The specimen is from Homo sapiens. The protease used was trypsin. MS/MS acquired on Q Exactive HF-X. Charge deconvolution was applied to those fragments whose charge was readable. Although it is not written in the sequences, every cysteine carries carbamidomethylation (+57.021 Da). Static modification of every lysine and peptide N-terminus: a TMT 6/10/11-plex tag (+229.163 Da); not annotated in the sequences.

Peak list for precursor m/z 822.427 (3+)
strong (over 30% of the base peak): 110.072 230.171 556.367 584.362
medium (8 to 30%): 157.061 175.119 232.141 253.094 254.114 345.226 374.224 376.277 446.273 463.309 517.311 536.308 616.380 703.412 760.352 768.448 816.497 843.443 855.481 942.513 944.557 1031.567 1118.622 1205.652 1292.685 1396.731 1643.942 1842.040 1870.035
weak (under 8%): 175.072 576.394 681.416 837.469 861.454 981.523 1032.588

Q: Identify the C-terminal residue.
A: That is arginine (R).

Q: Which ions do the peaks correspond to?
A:
m/z 157.061: internal SS-H2O
m/z 175.072: internal SS
m/z 175.119: y1
m/z 230.171: tag ion
m/z 232.141: y2
m/z 345.226: y3
m/z 374.224: b2
m/z 446.273: y4
m/z 517.311: y5
m/z 556.367: a4
m/z 584.362: b4
m/z 616.380: y6
m/z 681.416: b5
m/z 703.412: y7
m/z 768.448: b6
m/z 816.497: y8
m/z 837.469: b7-H2O
m/z 855.481: b7
m/z 942.513: b8
m/z 944.557: y9
m/z 981.523: b9-H2O
m/z 1118.622: y11
m/z 1205.652: y12
m/z 1292.685: y13

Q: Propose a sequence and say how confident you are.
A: SGPLPSSSGSSSSSSQLSVATLGR
Conf.: very high, 99%

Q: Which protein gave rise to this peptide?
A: Pleckstrin homology-like domain family B member 1 (PHLDB1, Q86UU1), residues 978 to 1001.

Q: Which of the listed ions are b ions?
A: b2, b4, b5, b6, b7 and b8.

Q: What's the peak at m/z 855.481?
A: The peak at m/z 855.481 is the ion b7, which here means the first 7 residues (SGPLPSS), charge 1+.